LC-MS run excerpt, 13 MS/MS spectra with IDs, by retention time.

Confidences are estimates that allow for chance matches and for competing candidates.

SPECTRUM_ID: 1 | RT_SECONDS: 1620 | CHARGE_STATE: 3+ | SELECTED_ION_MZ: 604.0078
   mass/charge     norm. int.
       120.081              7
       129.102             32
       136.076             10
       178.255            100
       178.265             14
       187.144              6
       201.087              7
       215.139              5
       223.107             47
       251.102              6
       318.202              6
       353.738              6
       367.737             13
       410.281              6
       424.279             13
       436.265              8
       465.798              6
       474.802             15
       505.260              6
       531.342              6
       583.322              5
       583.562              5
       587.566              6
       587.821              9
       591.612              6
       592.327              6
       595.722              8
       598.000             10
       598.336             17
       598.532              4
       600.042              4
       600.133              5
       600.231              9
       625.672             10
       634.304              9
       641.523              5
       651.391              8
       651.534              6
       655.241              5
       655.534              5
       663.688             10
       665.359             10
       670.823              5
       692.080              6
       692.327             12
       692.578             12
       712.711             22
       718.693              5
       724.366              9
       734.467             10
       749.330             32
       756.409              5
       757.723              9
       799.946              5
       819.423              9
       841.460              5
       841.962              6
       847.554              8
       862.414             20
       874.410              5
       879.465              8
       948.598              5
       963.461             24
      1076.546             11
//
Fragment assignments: 505.260 y5; 634.304 y6; 749.330 y7; 862.414 y8; 963.461 y9; 1076.546 y10; 756.409 y14++; 841.460 y16++; 436.265 b4; 318.202 b6++; 734.467 b7; 367.737 b7++; 847.554 b8; 424.279 b8++; 948.598 b9; 474.802 b9++; 531.342 b10++; 201.087 y2-H2O; 465.798 b9-H2O++; 598.000 prec-H2O+++; 598.336 prec-NH3+++; 841.962 y16++ isotope
Sequence: KAVHKAVLTIDEKGTEA (prob. 99%)
Mods: none
Calculated monoisotopic mass: 1808.9996 Da
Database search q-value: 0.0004
Taxon: Homo sapiens
Measured neutral mass: 1809.002 Da
Residues the ladder does not order: A2-V3, K5-A6, K13-A17

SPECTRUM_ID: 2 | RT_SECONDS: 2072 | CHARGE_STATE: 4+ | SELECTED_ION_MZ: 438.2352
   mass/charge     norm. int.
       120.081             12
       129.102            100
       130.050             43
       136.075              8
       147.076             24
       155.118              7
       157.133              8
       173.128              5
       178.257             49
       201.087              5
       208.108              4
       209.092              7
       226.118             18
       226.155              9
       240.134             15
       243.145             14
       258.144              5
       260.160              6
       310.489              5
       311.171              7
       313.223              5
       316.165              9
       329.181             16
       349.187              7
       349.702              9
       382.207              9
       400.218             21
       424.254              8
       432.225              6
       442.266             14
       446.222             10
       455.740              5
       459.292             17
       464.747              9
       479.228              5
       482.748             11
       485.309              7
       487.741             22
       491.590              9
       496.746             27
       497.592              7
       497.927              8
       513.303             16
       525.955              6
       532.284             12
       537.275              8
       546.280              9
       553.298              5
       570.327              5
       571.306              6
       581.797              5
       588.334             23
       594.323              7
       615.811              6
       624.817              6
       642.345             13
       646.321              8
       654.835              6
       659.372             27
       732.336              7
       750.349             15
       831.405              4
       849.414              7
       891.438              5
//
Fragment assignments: 147.076 y1; 260.160 y2; 459.292 y4; 588.334 y5; 659.372 y6; 243.145 b2; 891.438 b7; 446.222 b7++; 496.746 b8++; 546.280 b9++; 581.797 b10++; 646.321 b11++; 497.592 b13+++; 130.050 y1-NH3; 442.266 y4-NH3; 570.327 y5-H2O; 571.306 y5-NH3; 642.345 y6-NH3; 226.118 b2-NH3; 487.741 b8-H2O++; 537.275 b9-H2O++; 201.087 int. AE; 226.155 int. PK; 240.134 int. EK-H2O; 258.144 int. EK; 311.171 int. AEK-H2O; 313.223 int. KAL; 329.181 int. AEK; 400.218 int. AEKA; 750.349 int. PKFM(ox)ET; 120.081 immonium F; 497.927 b13+++ isotope
Sequence: KNPKFM(ox)ETVAEKALQ (prob. 99%)
Mods: oxidation on M6
Calculated monoisotopic mass: 1748.9131 Da
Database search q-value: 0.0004
Taxon: Homo sapiens
Measured neutral mass: 1748.912 Da
Residues the ladder does not order: K1-N2, P3-E7, K12-A13

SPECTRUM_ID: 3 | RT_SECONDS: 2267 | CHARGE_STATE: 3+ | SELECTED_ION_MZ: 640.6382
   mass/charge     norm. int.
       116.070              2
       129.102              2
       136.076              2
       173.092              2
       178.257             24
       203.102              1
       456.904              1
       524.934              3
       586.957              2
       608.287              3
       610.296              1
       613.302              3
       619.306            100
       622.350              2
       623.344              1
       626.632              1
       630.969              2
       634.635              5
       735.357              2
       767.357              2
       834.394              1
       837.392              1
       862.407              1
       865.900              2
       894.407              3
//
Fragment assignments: 116.070 y1; 173.092 y2; 767.357 y14++; 834.394 b8; 735.357 y14-CH4SO++; 837.392 b14-NH3++; 865.900 b15-NH3++; 894.407 b16-NH3++; 203.102 a2; 619.306 prec-CH4SO+++; 634.635 prec-H2O+++; 136.076 immonium Y
Sequence: (ac)-STRSVSSSSYRRM(ox)FGGP (prob. 90%)
Mods: acetylation on the N-terminus and oxidation on M13
Calculated monoisotopic mass: 1918.8956 Da
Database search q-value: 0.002
Taxon: Homo sapiens
Measured neutral mass: 1918.893 Da
Residues the ladder does not order: S1-R3, S4-S8, S9-G15

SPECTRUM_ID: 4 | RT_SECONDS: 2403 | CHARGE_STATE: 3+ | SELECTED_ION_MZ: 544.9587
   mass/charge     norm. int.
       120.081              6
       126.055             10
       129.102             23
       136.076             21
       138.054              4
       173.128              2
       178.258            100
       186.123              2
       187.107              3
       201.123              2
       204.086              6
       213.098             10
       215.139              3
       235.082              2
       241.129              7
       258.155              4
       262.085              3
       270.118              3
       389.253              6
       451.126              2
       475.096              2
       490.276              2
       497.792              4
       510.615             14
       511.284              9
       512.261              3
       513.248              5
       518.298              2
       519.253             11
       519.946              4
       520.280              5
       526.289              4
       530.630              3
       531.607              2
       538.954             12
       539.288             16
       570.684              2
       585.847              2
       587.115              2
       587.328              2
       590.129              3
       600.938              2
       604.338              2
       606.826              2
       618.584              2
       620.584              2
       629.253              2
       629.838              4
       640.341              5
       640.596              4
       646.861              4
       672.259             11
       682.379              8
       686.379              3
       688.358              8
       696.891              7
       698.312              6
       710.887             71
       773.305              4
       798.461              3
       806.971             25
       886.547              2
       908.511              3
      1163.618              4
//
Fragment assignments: 213.098 y2; 270.118 y3; 688.358 y13++; 258.155 b2; 646.861 b11++; 682.379 b12++; 710.887 b13++; 241.129 b2-NH3; 538.954 prec-H2O+++; 539.288 prec-NH3+++; 120.081 immonium F
Sequence: TRPFVISRSTFAGHG (prob. 90%)
Mods: none
Calculated monoisotopic mass: 1631.8532 Da
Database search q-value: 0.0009
Taxon: Homo sapiens
Measured neutral mass: 1631.854 Da
Residues the ladder does not order: T1-R2, P3-F11, H14-G15

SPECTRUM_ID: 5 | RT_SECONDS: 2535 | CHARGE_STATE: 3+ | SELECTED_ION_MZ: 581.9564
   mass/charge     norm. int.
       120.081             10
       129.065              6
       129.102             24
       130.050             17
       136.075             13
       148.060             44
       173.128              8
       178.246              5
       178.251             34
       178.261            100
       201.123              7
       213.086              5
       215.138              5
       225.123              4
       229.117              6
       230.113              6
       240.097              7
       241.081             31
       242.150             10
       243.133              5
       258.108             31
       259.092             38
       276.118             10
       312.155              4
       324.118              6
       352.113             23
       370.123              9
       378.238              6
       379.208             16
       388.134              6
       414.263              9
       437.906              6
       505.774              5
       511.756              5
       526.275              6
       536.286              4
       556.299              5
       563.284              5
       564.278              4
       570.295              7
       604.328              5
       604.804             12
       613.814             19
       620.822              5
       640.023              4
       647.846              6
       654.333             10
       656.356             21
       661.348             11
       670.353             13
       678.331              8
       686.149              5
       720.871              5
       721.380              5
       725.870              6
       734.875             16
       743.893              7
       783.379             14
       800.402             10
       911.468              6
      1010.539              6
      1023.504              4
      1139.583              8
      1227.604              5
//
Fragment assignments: 148.060 y1; 276.118 y2; 242.150 b2; 379.208 b3; 526.275 b4; 654.333 b5; 783.379 b6; 911.468 b7; 1010.539 b8; 505.774 b8++; 1139.583 b9; 570.295 b9++; 613.814 b10++; 670.353 b11++; 734.875 b12++; 130.050 y1-H2O; 258.108 y2-H2O; 259.092 y2-NH3; 388.134 y3-NH3; 225.123 b2-NH3; 604.804 b10-H2O++; 661.348 b11-H2O++; 725.870 b12-H2O++; 173.128 int. SL-CO; 201.123 int. SL; 215.138 int. LE-CO; 229.117 int. VE; 243.133 int. LE; 120.081 immonium F
Sequence: IQHFQEKVESLEQE (prob. 99%)
Mods: none
Calculated monoisotopic mass: 1742.8475 Da
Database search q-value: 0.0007
Taxon: Homo sapiens
Measured neutral mass: 1742.847 Da
Residues the ladder does not order: I1-Q2

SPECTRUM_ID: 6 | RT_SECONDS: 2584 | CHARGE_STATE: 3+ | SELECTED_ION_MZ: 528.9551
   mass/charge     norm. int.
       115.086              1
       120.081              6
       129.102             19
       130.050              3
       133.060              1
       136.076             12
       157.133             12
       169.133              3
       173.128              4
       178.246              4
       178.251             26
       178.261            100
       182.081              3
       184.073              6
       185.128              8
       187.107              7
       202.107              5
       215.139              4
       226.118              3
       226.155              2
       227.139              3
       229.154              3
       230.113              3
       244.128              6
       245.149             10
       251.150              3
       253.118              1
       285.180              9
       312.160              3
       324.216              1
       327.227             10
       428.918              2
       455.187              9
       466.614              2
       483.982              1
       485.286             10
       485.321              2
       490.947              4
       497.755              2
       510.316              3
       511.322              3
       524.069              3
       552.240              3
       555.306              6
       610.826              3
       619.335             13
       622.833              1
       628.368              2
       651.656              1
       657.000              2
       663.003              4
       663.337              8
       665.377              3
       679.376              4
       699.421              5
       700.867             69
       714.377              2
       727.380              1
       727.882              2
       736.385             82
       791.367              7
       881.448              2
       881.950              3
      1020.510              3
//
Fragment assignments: 182.081 y1; 555.306 y9++; 619.335 y10++; 700.867 y11++; 736.385 y12++; 185.128 b2; 610.826 y10-NH3++; 727.380 y12-H2O++; 157.133 a2; 485.286 int. QLSR; 136.076 immonium Y; 727.882 y12-H2O++ isotope
Sequence: IAYQLSRSRNITY (prob. 90%)
Mods: none
Calculated monoisotopic mass: 1583.8420 Da
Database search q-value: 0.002
Taxon: Homo sapiens
Measured neutral mass: 1583.843 Da
Residues the ladder does not order: L5-T12

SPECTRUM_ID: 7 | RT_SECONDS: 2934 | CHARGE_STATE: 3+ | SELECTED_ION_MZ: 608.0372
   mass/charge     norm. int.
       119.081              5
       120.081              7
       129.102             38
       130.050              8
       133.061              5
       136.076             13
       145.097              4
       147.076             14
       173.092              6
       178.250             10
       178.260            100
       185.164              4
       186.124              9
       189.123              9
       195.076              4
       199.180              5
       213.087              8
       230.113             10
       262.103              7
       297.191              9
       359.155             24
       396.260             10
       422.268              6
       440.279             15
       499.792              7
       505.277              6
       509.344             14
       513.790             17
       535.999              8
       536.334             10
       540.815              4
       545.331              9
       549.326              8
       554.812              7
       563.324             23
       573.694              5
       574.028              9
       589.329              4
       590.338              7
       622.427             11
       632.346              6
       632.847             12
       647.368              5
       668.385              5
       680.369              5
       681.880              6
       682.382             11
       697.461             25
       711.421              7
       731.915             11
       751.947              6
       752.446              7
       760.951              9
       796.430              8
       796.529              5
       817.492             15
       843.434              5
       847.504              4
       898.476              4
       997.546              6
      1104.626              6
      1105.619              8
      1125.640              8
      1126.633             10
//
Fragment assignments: 189.123 y2; 697.461 y7; 796.529 y8; 847.504 y16++; 513.790 b9++; 1125.640 b10; 563.324 b10++; 647.368 b12++; 711.421 b13++; 760.951 b14++; 817.492 b15++; 505.277 b9-NH3++; 554.812 b10-NH3++; 751.947 b14-H2O++; 297.191 int. PAK; 396.260 int. VPAK; 509.344 int. PAKVI; 622.427 int. PAKVII; 120.081 immonium F; 752.446 b14-H2O++ isotope
Sequence: KTEAKAFLHVPAKVIIG (prob. 90%)
Mods: none
Calculated monoisotopic mass: 1821.0876 Da
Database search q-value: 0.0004
Taxon: Homo sapiens
Measured neutral mass: 1821.090 Da
Residues the ladder does not order: T2-H9, P11-A12, I16-G17
Looks chimeric with: ATGKPPQYIAVHVVPDQ (3+, m/z 607.33): 147.076 y1; 173.092 b2; 230.113 b3; 262.103 y2; 359.155 y3; 680.369 b7; 843.434 b8; 1126.633 b11

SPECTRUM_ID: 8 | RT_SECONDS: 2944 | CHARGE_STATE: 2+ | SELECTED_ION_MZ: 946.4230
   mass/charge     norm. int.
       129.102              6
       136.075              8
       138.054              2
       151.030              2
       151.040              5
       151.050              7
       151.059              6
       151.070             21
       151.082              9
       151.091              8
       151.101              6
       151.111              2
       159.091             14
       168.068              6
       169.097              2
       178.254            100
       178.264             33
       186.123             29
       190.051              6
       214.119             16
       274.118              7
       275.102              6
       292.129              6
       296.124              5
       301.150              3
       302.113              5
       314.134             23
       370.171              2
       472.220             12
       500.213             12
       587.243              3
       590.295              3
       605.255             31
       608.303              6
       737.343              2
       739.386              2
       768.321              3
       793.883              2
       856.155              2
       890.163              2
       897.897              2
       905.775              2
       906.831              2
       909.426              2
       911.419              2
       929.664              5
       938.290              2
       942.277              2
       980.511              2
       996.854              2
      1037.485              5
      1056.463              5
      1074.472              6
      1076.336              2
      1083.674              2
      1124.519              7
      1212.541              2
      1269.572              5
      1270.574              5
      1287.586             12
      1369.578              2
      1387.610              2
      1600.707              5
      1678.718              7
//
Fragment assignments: 292.129 y2; 605.255 y5; 768.321 y6; 1212.541 y10; 1678.718 y14; 214.119 b2; 301.150 b3; 909.426 b8; 1037.485 b9; 1124.519 b10; 1287.586 b11; 1600.707 b14; 274.118 y2-H2O; 587.243 y5-H2O; 370.171 b4-H2O; 1269.572 b11-H2O; 186.123 a2; 296.124 int. PTD-H2O; 314.134 int. PTD; 500.213 int. PTDW; 136.075 immonium Y; 159.091 immonium W; 1270.574 b11-H2O isotope
Sequence: NVSSYEKTQSYPTDWS (prob. 99%)
Mods: none
Calculated monoisotopic mass: 1890.8272 Da
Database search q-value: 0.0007
Taxon: Homo sapiens
Measured neutral mass: 1890.831 Da
Residues the ladder does not order: N1-V2, S4-E6, K7-T8, P12-D14, W15-S16

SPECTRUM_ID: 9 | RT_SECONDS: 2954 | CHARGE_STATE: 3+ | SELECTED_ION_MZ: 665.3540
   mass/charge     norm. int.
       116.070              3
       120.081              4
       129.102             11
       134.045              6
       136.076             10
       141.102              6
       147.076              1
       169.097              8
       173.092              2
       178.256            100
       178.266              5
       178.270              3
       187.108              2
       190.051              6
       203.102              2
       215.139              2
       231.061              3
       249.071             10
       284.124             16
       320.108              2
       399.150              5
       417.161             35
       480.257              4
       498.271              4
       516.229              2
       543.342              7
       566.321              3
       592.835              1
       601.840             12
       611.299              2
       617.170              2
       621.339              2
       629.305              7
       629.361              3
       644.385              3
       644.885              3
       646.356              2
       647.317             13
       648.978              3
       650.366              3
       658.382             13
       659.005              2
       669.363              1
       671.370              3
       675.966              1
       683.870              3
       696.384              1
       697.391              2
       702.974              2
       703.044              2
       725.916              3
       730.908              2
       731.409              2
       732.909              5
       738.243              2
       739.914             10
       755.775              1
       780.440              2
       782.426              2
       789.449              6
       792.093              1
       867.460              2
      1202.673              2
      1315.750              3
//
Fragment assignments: 134.045 y1; 249.071 y2; 320.108 y3; 417.161 y4; 516.229 y5; 203.102 b2; 566.321 b11++; 1202.673 b12; 601.840 b12++; 1315.750 b13; 658.382 b13++; 739.914 b14++; 789.449 b15++; 231.061 y2-H2O; 399.150 y4-H2O; 592.835 b12-H2O++; 730.908 b14-H2O++; 780.440 b15-H2O++; 284.124 int. PAD; 136.076 immonium Y; 731.409 b14-H2O++ isotope
Sequence: TTKKGSITSVQAIYVPADD (prob. 99%)
Mods: none
Calculated monoisotopic mass: 1993.0368 Da
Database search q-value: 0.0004
Taxon: Homo sapiens
Measured neutral mass: 1993.040 Da
Residues the ladder does not order: K3-Q11

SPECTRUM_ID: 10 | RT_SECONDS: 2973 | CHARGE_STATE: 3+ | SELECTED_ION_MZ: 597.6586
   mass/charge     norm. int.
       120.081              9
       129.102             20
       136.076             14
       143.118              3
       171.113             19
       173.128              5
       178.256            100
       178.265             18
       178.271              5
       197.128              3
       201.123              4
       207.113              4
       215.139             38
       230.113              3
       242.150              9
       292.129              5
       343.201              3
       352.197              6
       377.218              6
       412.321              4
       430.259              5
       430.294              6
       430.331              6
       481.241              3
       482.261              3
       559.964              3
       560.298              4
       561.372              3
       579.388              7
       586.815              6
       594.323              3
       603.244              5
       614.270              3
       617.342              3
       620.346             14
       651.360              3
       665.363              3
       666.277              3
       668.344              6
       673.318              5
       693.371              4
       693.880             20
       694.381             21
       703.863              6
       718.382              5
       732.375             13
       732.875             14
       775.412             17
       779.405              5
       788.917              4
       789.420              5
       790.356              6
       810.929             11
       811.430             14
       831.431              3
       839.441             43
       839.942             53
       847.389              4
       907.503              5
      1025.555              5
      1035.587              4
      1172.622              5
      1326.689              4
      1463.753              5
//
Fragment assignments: 215.139 y2; 352.197 y3; 481.241 y4; 594.323 y5; 665.363 y6; 779.405 y7; 907.503 y8; 1035.587 y9; 620.346 y11++; 693.880 y12++; 775.412 y13++; 810.929 y14++; 839.441 y15++; 559.964 y15+++; 171.113 b2; 242.150 b3; 788.917 b14++; 197.128 y2-H2O; 143.118 a2; 292.129 int. GAY; 120.081 immonium F; 136.076 immonium Y; 560.298 y15+++ isotope; 694.381 y12++ isotope; 789.420 b14++ isotope; 811.430 y14++ isotope; 839.942 y15++ isotope
Sequence: IGAYFGFKKNAIEHPV (prob. 99%)
Mods: none
Calculated monoisotopic mass: 1789.9515 Da
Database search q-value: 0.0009
Taxon: Homo sapiens
Measured neutral mass: 1789.954 Da
Residues the ladder does not order: G6-F7, P15-V16

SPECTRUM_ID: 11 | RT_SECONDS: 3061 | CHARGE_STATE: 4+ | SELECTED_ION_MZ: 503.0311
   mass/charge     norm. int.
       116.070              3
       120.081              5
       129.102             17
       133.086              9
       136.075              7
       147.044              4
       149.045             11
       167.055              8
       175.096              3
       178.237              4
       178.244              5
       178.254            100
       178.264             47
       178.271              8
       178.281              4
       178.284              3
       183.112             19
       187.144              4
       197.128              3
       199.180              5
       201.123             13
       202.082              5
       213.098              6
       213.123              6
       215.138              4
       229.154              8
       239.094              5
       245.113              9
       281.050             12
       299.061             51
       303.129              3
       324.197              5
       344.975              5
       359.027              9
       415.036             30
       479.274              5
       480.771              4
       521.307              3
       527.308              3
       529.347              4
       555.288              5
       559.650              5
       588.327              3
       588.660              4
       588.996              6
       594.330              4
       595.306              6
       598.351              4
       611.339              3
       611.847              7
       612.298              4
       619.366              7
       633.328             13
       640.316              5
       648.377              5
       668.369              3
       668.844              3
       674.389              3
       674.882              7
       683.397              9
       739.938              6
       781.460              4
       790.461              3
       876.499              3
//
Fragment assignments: 213.098 y2; 555.288 y5; 668.369 y6; 781.460 y7; 619.366 y11++; 683.397 y12++; 739.938 y13++; 790.461 y14++; 527.308 y14+++; 594.330 y16+++; 674.389 y12-H2O++; 674.882 y12-NH3++; 201.123 a2
Sequence: EVSNTLQTKVQLLDKVHG (prob. 90%)
Mods: none
Calculated monoisotopic mass: 2008.0953 Da
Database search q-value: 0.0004
Taxon: Homo sapiens
Measured neutral mass: 2008.095 Da
Residues the ladder does not order: E1-V2, S3-N4, T8-Q11, D14-V16, H17-G18

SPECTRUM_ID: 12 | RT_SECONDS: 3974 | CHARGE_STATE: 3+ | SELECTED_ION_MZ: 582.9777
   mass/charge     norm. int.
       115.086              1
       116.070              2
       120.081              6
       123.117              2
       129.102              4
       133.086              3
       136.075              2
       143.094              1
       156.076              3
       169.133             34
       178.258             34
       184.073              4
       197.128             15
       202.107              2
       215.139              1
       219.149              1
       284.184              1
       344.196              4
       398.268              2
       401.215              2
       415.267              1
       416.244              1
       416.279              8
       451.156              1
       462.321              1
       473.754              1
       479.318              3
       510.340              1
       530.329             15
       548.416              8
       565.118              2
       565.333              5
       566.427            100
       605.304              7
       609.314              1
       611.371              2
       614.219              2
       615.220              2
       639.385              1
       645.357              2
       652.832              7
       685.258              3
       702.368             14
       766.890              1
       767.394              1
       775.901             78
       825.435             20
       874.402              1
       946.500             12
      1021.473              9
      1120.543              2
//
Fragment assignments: 530.329 y4; 645.357 y5; 946.500 y8; 473.754 y8++; 609.314 y10++; 652.832 y11++; 702.368 y12++; 775.901 y13++; 825.435 y14++; 197.128 b2; 344.196 b3; 401.215 b7++; 766.890 y13-H2O++; 767.394 y13-NH3++; 169.133 a2; 120.081 immonium F
Sequence: PVFVSRDPGFDLRLE (prob. 99%)
Mods: none
Calculated monoisotopic mass: 1745.9101 Da
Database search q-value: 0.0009
Taxon: Homo sapiens
Measured neutral mass: 1745.911 Da
Residues the ladder does not order: R6-D7, P8-F10, L12-E15

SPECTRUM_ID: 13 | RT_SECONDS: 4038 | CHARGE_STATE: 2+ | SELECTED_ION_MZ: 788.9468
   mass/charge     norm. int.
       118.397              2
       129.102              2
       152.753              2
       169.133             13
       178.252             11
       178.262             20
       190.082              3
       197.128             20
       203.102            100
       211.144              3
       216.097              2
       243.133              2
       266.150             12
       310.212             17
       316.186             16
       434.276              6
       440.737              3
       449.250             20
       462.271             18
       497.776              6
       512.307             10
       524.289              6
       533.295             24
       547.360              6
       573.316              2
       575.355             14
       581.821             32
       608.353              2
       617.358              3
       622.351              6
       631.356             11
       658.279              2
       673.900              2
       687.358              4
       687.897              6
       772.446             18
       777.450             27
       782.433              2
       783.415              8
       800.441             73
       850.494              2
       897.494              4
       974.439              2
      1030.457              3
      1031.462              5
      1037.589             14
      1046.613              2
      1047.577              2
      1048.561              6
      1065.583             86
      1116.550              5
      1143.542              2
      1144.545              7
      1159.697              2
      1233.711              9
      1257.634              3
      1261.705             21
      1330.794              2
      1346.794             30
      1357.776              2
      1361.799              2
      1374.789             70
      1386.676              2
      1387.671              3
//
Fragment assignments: 203.102 y2; 316.186 y3; 512.307 y5; 777.450 y8; 1361.799 y13; 216.097 b2; 687.358 b6; 800.441 b7; 897.494 b8; 449.250 b8++; 497.776 b9++; 1065.583 b10; 533.295 b10++; 581.821 b11++; 1261.705 b12; 631.356 b12++; 1374.789 b13; 687.897 b13++; 782.433 b7-H2O; 783.415 b7-NH3; 440.737 b8-NH3++; 1047.577 b10-H2O; 1048.561 b10-NH3; 524.289 b10-H2O++; 622.351 b12-H2O++; 772.446 a7; 1037.589 a10; 1233.711 a12; 1346.794 a13; 169.133 int. PV-CO; 197.128 int. PV; 211.144 int. IP; 266.150 int. PPA; 310.212 int. PVL; 462.271 int. PPAPV; 575.355 int. PPAPVL
Sequence: QSPRAFIPPAPVLPS (prob. 99%)
Mods: none
Calculated monoisotopic mass: 1575.8773 Da
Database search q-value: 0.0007
Taxon: Homo sapiens
Measured neutral mass: 1575.879 Da
Residues the ladder does not order: Q1-S2, P3-F6, P14-S15

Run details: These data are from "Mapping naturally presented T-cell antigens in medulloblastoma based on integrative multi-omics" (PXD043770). This one is from Homo sapiens. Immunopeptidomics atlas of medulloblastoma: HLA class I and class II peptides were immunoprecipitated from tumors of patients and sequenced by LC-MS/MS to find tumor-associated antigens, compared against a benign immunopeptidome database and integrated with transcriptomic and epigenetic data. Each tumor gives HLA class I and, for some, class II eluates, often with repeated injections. Tissue lysed in CHAPS buffer; HLA-I (W6/32) and HLA-II (Tü39/L243) immunoaffinity purification, TFA elution, ultrafiltration; some ZipTip C18 desalted, others direct injection; label-free DDA on Orbitrap Fusion Lumos. Experimental condition: material: brain tumor tissue; clinical group: medulloblastoma; extract: HLA class II immunoprecipitation (Tü39 and L243). Digestion enzyme: none used. Fragmentation: HCD; instrument: Orbitrap Fusion Lumos.